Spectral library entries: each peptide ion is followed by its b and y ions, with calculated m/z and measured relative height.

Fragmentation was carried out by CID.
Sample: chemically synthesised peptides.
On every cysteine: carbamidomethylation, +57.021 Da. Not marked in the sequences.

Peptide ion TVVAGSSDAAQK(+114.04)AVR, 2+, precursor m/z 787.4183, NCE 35
274.187|9[y2] 300.192|9[b3]
345.224|20[y3] 371.229|7[b4]
428.250|2[b5] 429.251|1[y7^2]
515.282|4[b6] 530.281|3[y9^2]
573.797|4[y10^2] 587.362|32[y4]
602.314|20[b7] 637.826|58[y12^2]
687.360|100[y13^2] 700.362|2[b14^2]
715.421|38[y5] 717.341|9[b8]
736.894|4[y14^2] 857.495|36[y7]
859.416|8[b10] 972.522|30[y8]
987.474|9[b11] 1059.554|36[y9]
1146.586|26[y10] 1203.608|50[y11]
1229.612|11[b12] 1274.645|26[y12]
1300.649|9[b13] 1373.713|6[y13]
1399.718|22[b14]

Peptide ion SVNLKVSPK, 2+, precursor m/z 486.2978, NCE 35
147.113|2[y1] 187.108|16[b2]
244.166|15[y2] 301.151|21[b3]
331.198|26[y3] 393.248|100[y7^2]
413.245|2[b8^2] 414.235|11[b4]
430.266|22[y4] 442.782|13[y8^2]
542.330|7[b5] 558.361|37[y5]
641.398|16[b6] 671.445|24[y6]
728.430|17[b7] 785.488|74[y7]
825.483|3[b8]

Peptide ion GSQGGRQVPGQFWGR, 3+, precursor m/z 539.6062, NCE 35
232.140|2[y2] 272.135|2[b6^2]
273.119|1[b3] 283.148|4[y4^2]
330.141|5[b4] 336.165|1[b7^2]
347.177|2[y5^2] 385.699|63[b8^2]
387.162|3[b5] 418.220|9[y3]
424.214|100[y7^2] 434.225|11[b9^2]
462.736|6[b10^2] 473.748|3[y8^2]
526.765|14[b11^2] 565.288|15[y4]
600.299|10[b12^2] 615.828|1[y10^2]
644.339|12[y11^2] 671.322|9[b7]
672.850|62[y12^2] 693.347|6[y5]
736.879|12[y13^2] 750.368|9[y6]
770.390|50[b8] 847.421|90[y7]

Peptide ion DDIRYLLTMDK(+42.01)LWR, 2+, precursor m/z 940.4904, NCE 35
644.388|19[y4] 759.415|2[y5]
760.395|2[b12^2] 768.921|2[y11^2]
825.463|100[y12^2] 882.977|8[y13^2]
890.455|2[y6] 991.503|3[y7]
1104.587|2[y8] 1121.566|1[b9]
1217.671|2[y9] 1236.593|10[b10]
1380.734|3[y10] 1519.782|1[b12]

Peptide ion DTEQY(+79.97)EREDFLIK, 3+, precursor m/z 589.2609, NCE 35
217.082|13[b2] 260.197|1[y2]
346.124|4[b3] 373.281|3[y3]
382.713|1[y6^2] 460.764|8[y7^2]
474.183|14[b4] 501.682|5[b7^2]
520.349|9[y4] 525.285|27[y8^2]
566.203|15[b8^2] 623.717|2[b9^2]
635.376|3[y5] 646.800|56[y9^2]
697.251|2[b10^2] 710.829|100[y10^2]
717.213|4[b5] 753.793|3[b11^2]
764.419|5[y6] 775.350|78[y11^2]
810.335|5[b12^2] 825.874|1[y12^2]
846.255|2[b6] 1049.563|1[y8]

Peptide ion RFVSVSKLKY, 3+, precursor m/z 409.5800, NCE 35
182.081|41[y1] 245.642|12[b4^2]
276.181|7[y4^2] 304.177|10[b2]
310.176|14[y2] 319.697|49[y5^2]
338.692|6[b6^2] 369.231|15[y6^2]
403.245|34[b3] 423.260|24[y3]
459.282|18[b8^2] 462.282|2[y8^2]
490.277|90[b4] 523.329|100[b9^2]
535.816|2[y9^2] 551.355|22[y4]
589.346|46[b5] 638.387|83[y5]
676.378|18[b6] 737.456|7[y6]
804.473|11[b7] 824.488|4[y7]
917.557|11[b8]

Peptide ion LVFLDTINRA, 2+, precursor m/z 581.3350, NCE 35
213.160|23[b2] 246.156|6[y2]
287.669|3[y5^2] 360.228|59[b3]
473.312|40[b4] 475.259|72[y8^2]
524.793|8[y9^2] 536.811|52[b9^2]
574.331|21[y5] 588.339|7[b5]
689.387|87[b6] 802.442|46[y7]
916.514|16[b8] 949.510|100[y8]
1048.579|2[y9]

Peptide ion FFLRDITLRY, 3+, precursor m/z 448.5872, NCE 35
276.661|2[y4^2] 295.144|9[b2]
338.182|1[y2] 340.182|3[b5^2]
396.724|5[b6^2] 468.767|5[y7^2]
525.309|100[y8^2] 552.314|14[y4]
581.840|2[b9^2] 598.843|27[y9^2]
679.356|2[b5] 792.440|1[b6]

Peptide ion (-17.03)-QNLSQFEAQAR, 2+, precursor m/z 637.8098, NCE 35
246.156|23[y2] 339.166|31[b3]
374.215|31[y3] 425.214|4[y7^2]
426.198|24[b4] 445.252|68[y4]
468.730|9[y8^2] 525.272|10[y9^2]
554.257|34[b5] 574.294|55[y5]
582.294|2[y10^2] 701.325|56[b6]
721.363|100[y6] 830.368|48[b7]
849.421|21[y7] 901.405|31[b8]
936.453|22[y8] 1029.464|13[b9]
1100.501|18[b10]

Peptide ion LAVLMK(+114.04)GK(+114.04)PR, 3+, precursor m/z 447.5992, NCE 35
185.128|10[b2] 272.172|8[y2]
284.197|4[b3] 286.169|2[y4^2]
397.281|2[b4] 407.238|8[y5^2]
472.758|14[y6^2] 528.321|2[b5]
529.300|30[y7^2] 535.313|4[b8^2]
571.331|5[y4] 578.835|100[y8^2]
614.353|14[y9^2]

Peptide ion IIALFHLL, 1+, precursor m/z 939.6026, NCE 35
382.245|9[y3] 529.313|6[y4]
558.365|3[b5] 642.397|5[y5]
695.424|52[b6] 713.434|7[y6]
808.508|100[b7] 826.519|2[y7]

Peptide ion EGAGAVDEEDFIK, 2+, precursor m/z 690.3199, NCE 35
258.108|1[b3] 260.197|2[y2]
386.167|4[b5] 407.265|5[y3]
485.235|5[b6] 522.292|7[y4]
561.769|2[y10^2] 597.288|7[y11^2]
600.262|2[b7] 625.799|2[y12^2]
651.335|11[y5] 729.305|1[b8]
780.377|16[y6] 858.348|1[b9]
895.404|100[y7] 973.375|2[b10]
994.473|56[y8] 1065.510|8[y9]
1120.443|2[b11] 1122.531|11[y10]
1233.527|4[b12]